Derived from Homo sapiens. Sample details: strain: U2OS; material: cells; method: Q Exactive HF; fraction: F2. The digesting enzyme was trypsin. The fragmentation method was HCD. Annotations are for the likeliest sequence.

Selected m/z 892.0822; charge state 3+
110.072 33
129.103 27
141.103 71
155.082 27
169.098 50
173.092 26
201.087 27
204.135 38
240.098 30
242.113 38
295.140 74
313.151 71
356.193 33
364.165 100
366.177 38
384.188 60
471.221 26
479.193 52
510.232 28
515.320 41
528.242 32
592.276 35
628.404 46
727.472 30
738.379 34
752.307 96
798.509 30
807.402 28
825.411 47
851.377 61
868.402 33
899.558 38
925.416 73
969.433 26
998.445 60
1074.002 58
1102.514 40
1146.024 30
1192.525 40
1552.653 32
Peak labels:
110.072,imm. H
129.103,y1-H2O
141.103,a2
155.082,int. PG
169.098,b2
204.135,y2
240.098,y4^2
242.113,int. PGS
295.140,b4-H2O
313.151,b4
356.193,a5
364.165,y3
366.177,b5-H2O
384.188,b5
471.221,b6
479.193,y4
510.232,b7-H2O
528.242,b7
592.276,y5
738.379,b9
752.307,y6
807.402,b10-H2O
825.411,b10
851.377,y7
868.402,y26^3
925.416,y17^2
998.445,y8
1074.002,y20^2
1102.514,y21^2
1146.024,y22^2
1192.525,y10
1552.653,y14
Best hit: APGSASGPLSPSLSSGEGHFVC(cam)LDC(cam)GK
How sure: 98%
Modified residues: carbamidomethylation on C22 and carbamidomethylation on C25; Molecular formula: C112H176N32O40S2; Calculated monoisotopic mass: 2673.2163 Da; Precursor mass error: +3.2 ppm; Matched intensity: 85%; Bonds covered: 17 of 26; Protein match: Zinc finger protein 775 (ZNF775, Q96BV0); Protein positions: 88-114; Neutral mass: 2673.225 Da